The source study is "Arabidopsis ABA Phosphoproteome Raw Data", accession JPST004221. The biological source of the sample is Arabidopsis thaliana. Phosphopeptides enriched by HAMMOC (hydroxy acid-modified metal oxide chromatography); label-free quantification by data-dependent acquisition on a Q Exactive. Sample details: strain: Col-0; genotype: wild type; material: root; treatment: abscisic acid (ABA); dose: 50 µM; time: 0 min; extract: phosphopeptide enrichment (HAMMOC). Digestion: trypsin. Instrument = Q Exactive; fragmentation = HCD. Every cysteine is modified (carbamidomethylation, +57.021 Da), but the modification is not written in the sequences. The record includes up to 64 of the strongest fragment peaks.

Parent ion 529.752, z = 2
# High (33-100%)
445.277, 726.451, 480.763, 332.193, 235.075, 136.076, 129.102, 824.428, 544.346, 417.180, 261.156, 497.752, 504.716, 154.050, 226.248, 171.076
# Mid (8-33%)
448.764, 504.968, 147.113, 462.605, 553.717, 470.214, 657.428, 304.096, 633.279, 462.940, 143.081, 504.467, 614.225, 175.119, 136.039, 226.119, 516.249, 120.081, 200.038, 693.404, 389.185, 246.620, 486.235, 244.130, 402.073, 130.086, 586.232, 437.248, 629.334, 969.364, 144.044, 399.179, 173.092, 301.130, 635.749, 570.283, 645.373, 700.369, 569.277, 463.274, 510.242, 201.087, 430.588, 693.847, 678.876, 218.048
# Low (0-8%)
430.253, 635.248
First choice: SM[Oxidation]S[Phospho]LVLANK
Estimated confidence: confident
PTMs: oxidation on M2 and phosphorylation on S3 | Formula: C41H76N11O17PS | Intensity explained: 57% | Backbone bonds with an ion: 8 of 8 | Precursor neutral mass: 1057.489 Da | Residues the ladder does not order: none
Peak assignments: 445.277 y4 | 726.451 y7-H3PO4 | 480.763 precursor-H3PO4^2 | 332.193 y3 | 235.075 b2 | 129.102 y1-H2O | 824.428 y7 | 544.346 y5 | 417.180 b4-H3PO4 | 261.156 y2 | 497.752 precursor-CH4SO^2 | 171.076 b2-CH4SO | 147.113 y1 | 657.428 y6 | 304.096 b3-H3PO4 | 614.225 b5 | 516.249 b5-H3PO4 | 486.235 y8^2 | 244.130 y2-NH3 | 402.073 b3 | 130.086 y1-NH3 | 586.232 a5 | 437.248 y8-H3PO4^2 | 629.334 b6-H3PO4 | 700.369 b7-H3PO4